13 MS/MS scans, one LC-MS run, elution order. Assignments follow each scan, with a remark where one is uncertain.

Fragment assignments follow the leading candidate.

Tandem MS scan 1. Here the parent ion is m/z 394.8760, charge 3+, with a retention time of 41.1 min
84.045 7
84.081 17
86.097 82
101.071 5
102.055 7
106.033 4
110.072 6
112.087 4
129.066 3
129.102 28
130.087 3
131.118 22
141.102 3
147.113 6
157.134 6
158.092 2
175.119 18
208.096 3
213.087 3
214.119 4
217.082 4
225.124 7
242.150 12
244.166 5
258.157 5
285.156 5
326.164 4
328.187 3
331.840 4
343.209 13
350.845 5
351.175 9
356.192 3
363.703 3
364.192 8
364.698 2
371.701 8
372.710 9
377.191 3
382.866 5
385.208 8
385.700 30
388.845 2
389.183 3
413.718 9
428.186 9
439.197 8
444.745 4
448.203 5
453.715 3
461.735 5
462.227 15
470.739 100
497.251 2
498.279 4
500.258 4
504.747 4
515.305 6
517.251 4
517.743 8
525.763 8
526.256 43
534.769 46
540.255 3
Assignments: y_1 +R = 175.12, y_4 +PSR = 515.31, y_4(2+) = 258.16, y_7(2+) +SSH = 413.72, y_8(2+) +N = 470.74, y_9(2+) +Q = 534.77, b_2 +LQ = 242.15, b_3 +N = 356.19, y_1-NH3 = 158.09, y_4-NH3 = 498.28, y_8-H2O(2+) = 461.74, y_8-NH3(2+) = 462.23, y_9-H2O(2+) = 525.76, y_9-NH3(2+) = 526.26, b_2-NH3 = 225.12, Q-NH3 immonium = 84.05, L/I immonium = 86.10, Q immonium = 101.07, H immonium = 110.07, R-NH3 immonium = 112.09
Plausible peptides:
  LQNSSHPSRR with an M+1 precursor: probable
Formula: C47H80N20O16
Matched intensity: 57%

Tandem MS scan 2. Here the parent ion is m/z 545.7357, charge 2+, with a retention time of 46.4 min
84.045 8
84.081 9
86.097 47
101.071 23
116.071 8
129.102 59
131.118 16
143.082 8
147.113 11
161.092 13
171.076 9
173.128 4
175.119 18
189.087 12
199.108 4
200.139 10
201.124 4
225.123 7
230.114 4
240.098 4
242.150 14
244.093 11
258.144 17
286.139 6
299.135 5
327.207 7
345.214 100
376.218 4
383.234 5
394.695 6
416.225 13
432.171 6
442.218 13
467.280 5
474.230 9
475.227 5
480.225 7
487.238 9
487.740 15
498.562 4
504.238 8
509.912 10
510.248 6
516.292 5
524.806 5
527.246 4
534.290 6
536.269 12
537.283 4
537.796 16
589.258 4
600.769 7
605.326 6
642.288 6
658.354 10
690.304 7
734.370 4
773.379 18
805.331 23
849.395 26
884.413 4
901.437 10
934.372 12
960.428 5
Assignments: y_1 +R = 175.12, y_4 +SPD = 474.23, y_5 +D = 589.26, y_6 +T = 690.30, y_7 +D = 805.33, y_8 +E = 934.37, b_2 +(+57.02)-VE = 286.14, a_1 = 129.10, a_2 = 258.14, E-H2O immonium = 84.05
Plausible peptides:
  (+57.02)-VEDTDSPDR: favoured

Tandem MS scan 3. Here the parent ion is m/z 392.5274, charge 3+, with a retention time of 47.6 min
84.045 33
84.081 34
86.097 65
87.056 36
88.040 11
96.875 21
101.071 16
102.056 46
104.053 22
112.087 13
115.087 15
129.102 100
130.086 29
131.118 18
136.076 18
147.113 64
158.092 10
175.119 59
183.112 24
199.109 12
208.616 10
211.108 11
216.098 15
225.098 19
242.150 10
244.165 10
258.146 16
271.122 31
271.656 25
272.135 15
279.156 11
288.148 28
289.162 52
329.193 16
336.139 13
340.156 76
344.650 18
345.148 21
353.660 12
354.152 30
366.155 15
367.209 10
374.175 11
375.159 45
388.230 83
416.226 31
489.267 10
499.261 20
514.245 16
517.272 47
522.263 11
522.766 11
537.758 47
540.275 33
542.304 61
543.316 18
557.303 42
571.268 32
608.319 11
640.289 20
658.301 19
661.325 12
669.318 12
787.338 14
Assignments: y_1 +R = 175.12, y_2 +N = 289.16, y_3 +V = 388.23, y_4 +E = 517.27, y_6 +GS = 661.33, y_9(2+) +RPE = 522.26, b_2 +MR = 288.15, b_4 +PE = 514.25, b_5 +G = 571.27, b_6 +S = 658.30, b_7 +E = 787.34, y_1-NH3 = 158.09, y_2-NH3 = 272.14, y_4-H2O = 499.26, b_2-NH3 = 271.12, b_6-H2O = 640.29, E-H2O immonium = 84.05, N immonium = 87.06, E immonium = 102.06, M immonium = 104.05, R-NH3 immonium = 112.09, y_9(2+) iso1 = 522.77
Plausible peptides:
  MRPEGSEVNR with an M+1 precursor: secure
Formula: C46H79N17O17S
Matched intensity: 37%

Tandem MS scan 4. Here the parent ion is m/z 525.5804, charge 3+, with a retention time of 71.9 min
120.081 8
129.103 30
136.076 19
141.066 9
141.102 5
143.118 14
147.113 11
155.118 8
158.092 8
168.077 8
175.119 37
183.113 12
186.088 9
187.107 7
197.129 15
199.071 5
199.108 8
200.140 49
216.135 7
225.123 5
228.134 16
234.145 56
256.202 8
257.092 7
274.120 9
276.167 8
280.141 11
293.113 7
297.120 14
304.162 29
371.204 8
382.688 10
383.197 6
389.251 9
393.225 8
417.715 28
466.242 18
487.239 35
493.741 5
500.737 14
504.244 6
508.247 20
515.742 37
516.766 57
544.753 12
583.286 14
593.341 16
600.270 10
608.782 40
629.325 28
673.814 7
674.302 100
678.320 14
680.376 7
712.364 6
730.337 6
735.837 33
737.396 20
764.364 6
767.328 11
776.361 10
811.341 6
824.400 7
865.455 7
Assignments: y_1 +R = 175.12, y_2 +E = 304.16, y_4 +AE = 504.24, y_6 +PE = 730.34, y_9(2+) +N(+0.98)SR = 544.75, y_10(2+) +Q = 608.78, y_11(2+) +M = 674.30, b_2 +NL = 228.13, y_1-NH3 = 158.09, y_10-NH3(2+) = 600.27, a_2 = 200.14
Plausible peptides:
  NLMQN(+0.98)SRPEAEER: favoured
  NLMQ(+0.98)NSRPEAEER: outside chance
Same sequence; the site is what is uncertain.

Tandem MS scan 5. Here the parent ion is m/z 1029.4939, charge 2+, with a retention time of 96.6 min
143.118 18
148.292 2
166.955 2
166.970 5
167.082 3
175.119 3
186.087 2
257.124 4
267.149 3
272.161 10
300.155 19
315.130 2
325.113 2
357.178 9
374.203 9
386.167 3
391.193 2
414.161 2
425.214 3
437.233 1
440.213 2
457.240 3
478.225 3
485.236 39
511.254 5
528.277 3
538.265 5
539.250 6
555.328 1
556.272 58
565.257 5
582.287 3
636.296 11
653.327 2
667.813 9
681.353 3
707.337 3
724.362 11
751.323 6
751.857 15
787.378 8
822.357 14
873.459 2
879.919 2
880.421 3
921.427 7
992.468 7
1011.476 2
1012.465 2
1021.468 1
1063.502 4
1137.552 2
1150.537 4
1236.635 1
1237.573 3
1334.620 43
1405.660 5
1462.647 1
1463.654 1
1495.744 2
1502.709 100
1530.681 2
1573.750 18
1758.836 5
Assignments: y_1 +R = 175.12, y_3 +SE = 391.19, y_4 +S = 478.23, y_5 +S = 565.26, y_6 +A = 636.30, y_7 +D = 751.32, y_8 +A = 822.36, y_9 +V = 921.43, y_10 +A = 992.47, y_11 +A = 1063.50, y_12 +S = 1150.54, y_13 +S = 1237.57, y_14 +P = 1334.62, y_14(2+) = 667.81, y_15 +A = 1405.66, y_16 +P = 1502.71, y_16(2+) = 751.86, y_17 +A = 1573.75, y_17(2+) = 787.38, y_19 +GQ = 1758.84, y_19(2+) = 879.92, b_2 +(+57.02)-LE = 300.16, b_3 +G = 357.18, b_4 +Q = 485.24, b_5 +A = 556.27, b_6 +P = 653.33, b_7 +A = 724.36, b_12 = 1137.55, b_13 +V = 1236.64, b_5-H2O = 538.27, b_5-NH3 = 539.25, b_7-NH3 = 707.34, a_1 = 143.12, a_2 = 272.16, a_4 = 457.24, a_5 = 528.28, int. GQ = 186.09, int. GQA = 257.12, int. EGQ = 315.13, int. EGQA = 386.17, int. PAPSS = 440.21, int. PAPSSA = 511.25, y_19(2+) iso1 = 880.42
Plausible peptides:
  (+57.02)-LEGQAPAPSSAAVADASSSER: uncertain
  LE(+57.02)GQAPAPSSAAVADASSSER: outside chance
Same sequence; the site is what is uncertain.

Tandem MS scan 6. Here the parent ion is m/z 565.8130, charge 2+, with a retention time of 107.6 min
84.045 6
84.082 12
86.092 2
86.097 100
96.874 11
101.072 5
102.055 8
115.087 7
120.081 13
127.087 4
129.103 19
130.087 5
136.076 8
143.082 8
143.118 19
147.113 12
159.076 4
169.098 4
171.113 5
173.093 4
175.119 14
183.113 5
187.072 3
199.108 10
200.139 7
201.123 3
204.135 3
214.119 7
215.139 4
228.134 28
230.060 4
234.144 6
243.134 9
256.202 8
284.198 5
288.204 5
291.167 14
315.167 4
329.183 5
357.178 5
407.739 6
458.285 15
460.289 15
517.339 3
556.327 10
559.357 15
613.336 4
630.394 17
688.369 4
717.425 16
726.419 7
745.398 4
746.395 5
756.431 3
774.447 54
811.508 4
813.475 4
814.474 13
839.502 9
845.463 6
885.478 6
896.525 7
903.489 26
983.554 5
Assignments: y_1 +R = 175.12, y_2 +I = 288.20, y_4 +TA = 460.29, y_5 +V = 559.36, y_6 +A = 630.39, y_7 +S = 717.43, y_8 +G = 774.45, y_9 +E = 903.49, b_3 +GGL = 228.13, b_4 +E = 357.18, y_8-H2O = 756.43, y_9-H2O = 885.48, a_3 = 200.14, a_4 = 329.18, int. GL-CO = 143.12, int. SA = 159.08, int. GL = 171.11, int. TA = 173.09, int. VT-H2O = 183.11, int. EG = 187.07, int. VT = 201.12, int. LE-CO = 215.14, int. LE = 243.13, int. GSAV = 315.17, E-H2O immonium = 84.05, L/I immonium = 86.10, E immonium = 102.06
Plausible peptides:
  GGLEGSAVTAIR: secure
Formula: C47H83N15O17
Matched intensity: 59%
Peptide ends: one end was not made by the enzyme

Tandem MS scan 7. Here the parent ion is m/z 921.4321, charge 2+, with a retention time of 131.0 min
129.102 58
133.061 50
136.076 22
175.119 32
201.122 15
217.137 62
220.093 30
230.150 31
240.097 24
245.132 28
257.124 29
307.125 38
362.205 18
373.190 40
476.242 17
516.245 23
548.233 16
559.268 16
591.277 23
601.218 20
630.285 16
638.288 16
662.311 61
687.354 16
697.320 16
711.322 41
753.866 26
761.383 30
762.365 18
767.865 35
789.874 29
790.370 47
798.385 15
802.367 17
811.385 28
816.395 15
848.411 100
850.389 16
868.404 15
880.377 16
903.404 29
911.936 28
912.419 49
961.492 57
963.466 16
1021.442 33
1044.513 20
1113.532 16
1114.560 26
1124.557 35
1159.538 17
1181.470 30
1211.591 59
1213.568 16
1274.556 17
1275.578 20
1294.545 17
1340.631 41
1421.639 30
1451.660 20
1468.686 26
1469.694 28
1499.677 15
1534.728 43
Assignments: y_4 = 362.21, y_5 +N = 476.24, y_6 +D = 591.28, y_7 +A = 662.31, y_8 +V = 761.38, y_9 +S = 848.41, y_10 +L = 961.49, y_11 +Y = 1124.56, y_12 +S = 1211.59, y_13 +E = 1340.63, y_14 +Q = 1468.69, b_2 +MI = 245.13, b_3 +Q = 373.19, b_5 +QE = 630.29, b_7 +SY = 880.38, y_1-H2O = 129.10, y_2-NH3 = 201.12, y_14-NH3 = 1451.66, y_15-H2O(2+) = 789.87, y_15-NH3(2+) = 790.37, a_2 = 217.14, precursor-H2O(2+) = 911.94, precursor-NH3(2+) = 912.42, int. QQ = 257.12, Y immonium = 136.08, y_14 iso1 = 1469.69
Plausible peptides:
  MIQQESYLSVADNSGAK with an M+1 precursor: favoured
  MIQQ(+0.98)ESYLSVADNSGAK: outside chance
Deamidation and a 13C precursor both add about 1 Da.

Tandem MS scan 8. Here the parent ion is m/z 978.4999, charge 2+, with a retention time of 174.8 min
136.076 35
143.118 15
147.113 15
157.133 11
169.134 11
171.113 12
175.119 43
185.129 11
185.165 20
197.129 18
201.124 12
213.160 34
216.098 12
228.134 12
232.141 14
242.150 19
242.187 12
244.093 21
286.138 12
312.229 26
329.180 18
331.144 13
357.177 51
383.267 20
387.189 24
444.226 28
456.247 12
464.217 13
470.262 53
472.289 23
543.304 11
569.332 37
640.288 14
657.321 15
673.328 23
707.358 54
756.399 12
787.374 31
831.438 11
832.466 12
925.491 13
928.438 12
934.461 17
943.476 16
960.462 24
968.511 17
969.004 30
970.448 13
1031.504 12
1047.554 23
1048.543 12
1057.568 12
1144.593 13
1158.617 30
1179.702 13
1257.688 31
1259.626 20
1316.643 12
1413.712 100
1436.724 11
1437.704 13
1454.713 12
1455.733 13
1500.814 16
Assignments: y_1 +K = 147.11, y_4 +GEM = 464.22, y_10 = 1047.55, y_12 +PN(+0.98) = 1259.63, y_13 +G = 1316.64, y_14 +P = 1413.71, y_14(2+) = 707.36, y_15(2+) +C(+57.02) = 787.37, b_2 +LV = 213.16, b_3 +V = 312.23, b_4 +A = 383.27, b_5 +C(+57.02) = 543.30, a_2 = 185.17, int. VAC(+57.02) = 331.14
Plausible peptides:
  LVVAC(+57.02)PGPN(+0.98)GTAQLLGEMK: probable
Formula: C84H142N22O27S2
Matched intensity: 30%

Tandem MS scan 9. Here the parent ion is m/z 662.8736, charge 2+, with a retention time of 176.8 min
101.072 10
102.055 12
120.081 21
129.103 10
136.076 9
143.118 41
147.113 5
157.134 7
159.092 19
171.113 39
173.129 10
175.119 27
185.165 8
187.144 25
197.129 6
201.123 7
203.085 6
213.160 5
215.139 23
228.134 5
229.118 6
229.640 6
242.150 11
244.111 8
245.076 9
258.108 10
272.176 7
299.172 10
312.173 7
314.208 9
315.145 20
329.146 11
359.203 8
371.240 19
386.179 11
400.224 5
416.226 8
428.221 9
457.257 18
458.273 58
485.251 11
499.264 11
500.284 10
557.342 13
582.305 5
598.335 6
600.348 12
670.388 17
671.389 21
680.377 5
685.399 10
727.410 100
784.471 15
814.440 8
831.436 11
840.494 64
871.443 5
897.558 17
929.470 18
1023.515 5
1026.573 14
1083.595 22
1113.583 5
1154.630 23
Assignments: y_1 +R = 175.12, y_3 +PV = 371.24, y_4 +E = 500.28, y_6 +GL = 670.39, y_7 +G = 727.41, y_8 +L = 840.49, y_9 +W = 1026.57, y_10 +G = 1083.60, y_11 +A = 1154.63, b_2 +AV = 171.11, b_3 +A = 242.15, b_4 +G = 299.17, b_5 +W = 485.25, b_6 +L = 598.34, a_2 = 143.12, a_5 = 457.26, int. PV = 197.13, int. VAG = 228.13, int. AGW = 315.15, E immonium = 102.06, W immonium = 159.09
Plausible peptides:
  AVAGWLGGLEPVR: secure
Formula: C61H97N17O16
Matched intensity: 50%
Peptide ends: one end was not made by the enzyme

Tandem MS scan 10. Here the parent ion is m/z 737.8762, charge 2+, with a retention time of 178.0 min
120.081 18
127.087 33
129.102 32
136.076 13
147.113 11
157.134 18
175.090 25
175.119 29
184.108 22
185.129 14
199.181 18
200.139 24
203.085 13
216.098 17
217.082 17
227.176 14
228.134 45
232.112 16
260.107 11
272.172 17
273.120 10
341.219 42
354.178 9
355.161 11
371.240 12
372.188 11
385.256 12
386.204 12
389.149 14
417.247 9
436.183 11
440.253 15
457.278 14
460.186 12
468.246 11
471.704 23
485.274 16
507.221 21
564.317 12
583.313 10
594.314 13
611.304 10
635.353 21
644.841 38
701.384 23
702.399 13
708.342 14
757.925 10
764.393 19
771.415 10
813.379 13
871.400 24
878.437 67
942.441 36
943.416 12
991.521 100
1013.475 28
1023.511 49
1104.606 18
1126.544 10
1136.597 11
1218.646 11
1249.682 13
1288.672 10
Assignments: y_1 +R = 175.12, y_2 +P = 272.17, y_3 +L = 385.26, y_6 +EAW = 771.42, b_2 +SE = 217.08
Plausible peptides:
  SEASSQLEAWLPR with an M+1 precursor: uncertain

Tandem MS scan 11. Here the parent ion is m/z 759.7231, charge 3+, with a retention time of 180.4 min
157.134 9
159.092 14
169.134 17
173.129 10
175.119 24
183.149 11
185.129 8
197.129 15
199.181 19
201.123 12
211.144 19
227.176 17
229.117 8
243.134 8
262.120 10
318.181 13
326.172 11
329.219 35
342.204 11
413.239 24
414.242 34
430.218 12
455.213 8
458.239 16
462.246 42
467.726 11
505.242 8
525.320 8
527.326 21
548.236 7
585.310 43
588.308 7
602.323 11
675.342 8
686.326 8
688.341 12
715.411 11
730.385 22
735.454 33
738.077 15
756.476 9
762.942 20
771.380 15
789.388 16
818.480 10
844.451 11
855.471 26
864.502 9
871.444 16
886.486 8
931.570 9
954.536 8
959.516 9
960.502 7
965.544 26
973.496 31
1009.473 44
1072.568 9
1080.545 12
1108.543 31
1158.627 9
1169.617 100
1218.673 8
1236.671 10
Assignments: y_1 +R = 175.12, y_5 = 602.32, y_6 +I = 715.41, y_7 +E = 844.45, y_8 +E = 973.50, y_9 +V = 1072.57, y_10 +P = 1169.62, y_10(2+) = 585.31, b_5 = 462.25, b_7 +PE = 688.34, b_8 +T = 789.39, b_10 +YG = 1009.47, b_10(2+) = 505.24, b_11 +V = 1108.54, b_8-H2O = 771.38, b_9-H2O(2+) = 467.73, a_11 = 1080.55, int. PVE = 326.17, int. PVEE = 455.21, int. PETYG = 548.24
Plausible peptides:
  (+26.02)-HGGAIPETYGVPVEEIQEGIR: favoured

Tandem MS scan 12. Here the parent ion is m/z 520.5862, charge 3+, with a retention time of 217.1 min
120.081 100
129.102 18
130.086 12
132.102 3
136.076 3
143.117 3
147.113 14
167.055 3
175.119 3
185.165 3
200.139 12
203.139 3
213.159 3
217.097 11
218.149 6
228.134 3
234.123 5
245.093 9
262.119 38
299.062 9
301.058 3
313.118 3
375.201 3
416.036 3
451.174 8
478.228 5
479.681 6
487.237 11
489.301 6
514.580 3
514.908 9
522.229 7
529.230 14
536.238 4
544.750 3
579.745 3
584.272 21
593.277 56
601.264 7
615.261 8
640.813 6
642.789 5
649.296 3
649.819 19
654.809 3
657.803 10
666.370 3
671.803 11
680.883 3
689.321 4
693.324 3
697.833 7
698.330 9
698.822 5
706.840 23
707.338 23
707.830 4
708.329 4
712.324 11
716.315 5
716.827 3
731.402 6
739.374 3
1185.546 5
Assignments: y_1 +K = 147.11, y_2 +A = 218.15, y_5 +SAL = 489.30, y_9(2+) = 487.24, y_10(2+) +D = 544.75, y_11 +P = 1185.55, y_11(2+) = 593.28, y_12(2+) +I = 649.82, y_13(2+) +N = 706.84, b_2 +FN = 262.12, b_3 +I = 375.20, y_1-H2O = 129.10, y_1-NH3 = 130.09, y_2-H2O = 200.14, y_9-H2O(2+) = 478.23, y_10-NH3(2+) = 536.24, y_11-H2O(2+) = 584.27, y_12-H2O(2+) = 640.81, y_13-H2O(2+) = 697.83, y_13-NH3(2+) = 698.33, b_2-NH3 = 245.09, a_2 = 234.12, precursor-H2O(3+) = 514.58, precursor-NH3(3+) = 514.91, int. NI = 228.13, F immonium = 120.08, y_13(2+) iso1 = 707.34
Plausible peptides:
  FNIPDFEGLSALAK with a calcium ion in place of two protons (+37.947 Da); the site is not settled: probable

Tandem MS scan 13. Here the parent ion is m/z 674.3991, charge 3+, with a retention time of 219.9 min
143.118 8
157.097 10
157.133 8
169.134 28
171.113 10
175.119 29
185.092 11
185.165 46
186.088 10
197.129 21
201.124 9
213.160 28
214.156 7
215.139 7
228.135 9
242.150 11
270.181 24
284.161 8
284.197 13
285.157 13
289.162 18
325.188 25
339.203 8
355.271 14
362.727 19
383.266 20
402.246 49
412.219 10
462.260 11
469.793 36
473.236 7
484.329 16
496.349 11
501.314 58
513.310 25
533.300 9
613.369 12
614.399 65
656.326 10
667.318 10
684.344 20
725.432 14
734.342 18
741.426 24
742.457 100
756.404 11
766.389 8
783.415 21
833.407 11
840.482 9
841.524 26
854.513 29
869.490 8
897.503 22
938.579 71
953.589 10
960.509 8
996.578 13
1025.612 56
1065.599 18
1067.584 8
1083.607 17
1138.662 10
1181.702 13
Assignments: y_1 +R = 175.12, y_2 +N = 289.16, y_3 +L = 402.25, y_4 +V = 501.31, y_5 +L = 614.40, y_6 +Q = 742.46, y_7 +V = 841.52, y_8 +P = 938.58, y_8(2+) = 469.79, y_9 +S = 1025.61, y_9(2+) = 513.31, y_11 +GV = 1181.70, b_2 +VI = 213.16, b_3 +G = 270.18, b_4 +L = 383.27, b_5 +L = 496.35, b_8 +N(+0.98)TQ = 840.48, b_9 +G = 897.50, b_10 +V = 996.58, b_11 +S = 1083.61, y_6-NH3 = 725.43, b_11-H2O = 1065.60, a_2 = 185.17, a_4 = 355.27, int. IG-CO = 143.12, int. GV = 157.10, int. PV-CO = 169.13, int. IG = 171.11, int. SP = 185.09, int. QG = 186.09, int. PV = 197.13, int. QL-CO = 214.16, int. VQ = 228.14, int. QL = 242.15, int. VSP = 284.16, int. IGL = 284.20, int. QGV = 285.16, int. PVQ = 325.19, int. SPVQ = 412.22
Plausible peptides:
  VIGLLN(+0.98)TQGVSPVQLVLNR: favoured
  VIGLLNTQ(+0.98)GVSPVQLVLNR: outside chance
Same sequence; the site is what is uncertain.

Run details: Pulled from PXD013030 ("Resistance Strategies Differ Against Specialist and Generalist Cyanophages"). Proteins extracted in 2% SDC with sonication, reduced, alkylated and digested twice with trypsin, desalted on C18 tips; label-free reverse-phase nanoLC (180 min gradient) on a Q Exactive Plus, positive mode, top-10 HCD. Recorded for this sample: organism: Synechococcus; treatment: cyanophage infection. Digestion enzyme: trypsin. Fragmented using HCD.